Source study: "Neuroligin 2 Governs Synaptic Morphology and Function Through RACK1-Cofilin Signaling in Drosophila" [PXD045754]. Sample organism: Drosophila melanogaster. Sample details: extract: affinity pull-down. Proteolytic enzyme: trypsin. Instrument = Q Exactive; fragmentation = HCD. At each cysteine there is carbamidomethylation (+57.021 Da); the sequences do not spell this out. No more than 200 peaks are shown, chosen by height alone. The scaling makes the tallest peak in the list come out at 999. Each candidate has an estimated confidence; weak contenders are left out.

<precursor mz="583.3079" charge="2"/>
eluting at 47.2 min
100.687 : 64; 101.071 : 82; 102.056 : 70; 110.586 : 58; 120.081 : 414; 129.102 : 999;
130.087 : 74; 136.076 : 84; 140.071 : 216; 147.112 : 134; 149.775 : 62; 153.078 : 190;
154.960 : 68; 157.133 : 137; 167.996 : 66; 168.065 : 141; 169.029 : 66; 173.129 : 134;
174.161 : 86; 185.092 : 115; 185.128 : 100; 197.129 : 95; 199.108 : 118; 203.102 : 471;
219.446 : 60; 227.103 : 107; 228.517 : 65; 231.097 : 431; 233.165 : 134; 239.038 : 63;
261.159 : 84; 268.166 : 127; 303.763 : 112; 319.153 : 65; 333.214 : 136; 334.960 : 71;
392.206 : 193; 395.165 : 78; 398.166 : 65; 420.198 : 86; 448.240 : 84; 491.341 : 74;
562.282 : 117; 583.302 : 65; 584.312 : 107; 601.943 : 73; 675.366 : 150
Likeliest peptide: TEFLLNDSVK
Chance of being right: 99%
PTMs: none; Elemental formula: C52H84N12O18; Bonds covered: 6 of 9; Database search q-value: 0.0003; Protein: Ankyrin (Ank, Q24241); Residues: 1475-1484; Species: Drosophila melanogaster; Precursor neutral mass: 1164.601 Da; Order not shown by the fragments: T1-E2, F3-L4, S8-V9
Matched peaks:
  102.056 immonium E
  120.081 immonium F
  129.102 y1-H2O
  130.087 y1-NH3
  147.112 y1
  203.102 a2
  231.097 b2
  333.214 y3
  448.240 y4
  562.282 y5
  675.366 y6